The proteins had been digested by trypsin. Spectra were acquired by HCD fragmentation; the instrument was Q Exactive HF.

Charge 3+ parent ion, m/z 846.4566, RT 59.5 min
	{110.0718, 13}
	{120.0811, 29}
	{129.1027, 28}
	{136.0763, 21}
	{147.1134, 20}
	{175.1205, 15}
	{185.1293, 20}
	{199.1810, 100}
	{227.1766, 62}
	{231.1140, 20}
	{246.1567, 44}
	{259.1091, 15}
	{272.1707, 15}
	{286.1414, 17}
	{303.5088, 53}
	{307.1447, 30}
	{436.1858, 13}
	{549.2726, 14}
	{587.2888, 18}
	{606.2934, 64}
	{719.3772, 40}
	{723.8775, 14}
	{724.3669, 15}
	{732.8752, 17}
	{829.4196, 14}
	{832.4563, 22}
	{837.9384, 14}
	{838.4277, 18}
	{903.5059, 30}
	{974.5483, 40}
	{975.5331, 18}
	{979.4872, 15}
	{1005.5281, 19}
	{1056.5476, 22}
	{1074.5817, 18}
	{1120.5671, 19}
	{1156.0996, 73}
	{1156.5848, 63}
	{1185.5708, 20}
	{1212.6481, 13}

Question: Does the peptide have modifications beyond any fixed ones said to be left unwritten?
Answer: Yes; carbamidomethylation on C25.

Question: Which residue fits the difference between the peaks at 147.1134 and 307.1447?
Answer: The distance between the peaks is 160.0313, which fits the residue mass of cysteine (C) with carbamidomethylation, 160.0306.

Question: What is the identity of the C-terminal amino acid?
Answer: It is lysine (K).

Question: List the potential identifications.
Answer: IIAETGAGQHGVASATVAALLGLEC(cam)K
Estimated confidence: very high

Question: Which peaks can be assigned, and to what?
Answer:
* 110.0718 = H immonium
* 129.1027 = y1-H2O
* 147.1134 = y1
* 185.1293 = internal-IA
* 199.1810 = a2
* 227.1766 = b2
* 307.1447 = y2
* 436.1858 = y3
* 549.2726 = y4
* 606.2934 = y5
* 719.3772 = y6
* 723.8775 = b16-H2O++
* 724.3669 = b16-NH3++
* 732.8752 = b16++
* 832.4563 = y7
* 903.5059 = y8
* 974.5483 = y9
* 1005.5281 = y21++
* 1120.5671 = y23++
* 1156.0996 = y24++
* 1212.6481 = y25++

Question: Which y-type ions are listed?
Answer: y1, y2, y3, y4, y5, y6, y7, y8, y9, y21, y23, y24 and y25.

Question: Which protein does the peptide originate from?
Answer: Tryptophan synthase beta chain (trpB, A0ABT6TFM1, Cohnella hashimotonis), residues 111 to 136.

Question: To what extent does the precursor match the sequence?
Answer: The calculated m/z equals 846.4513; accordingly, the error equals +6.3 ppm.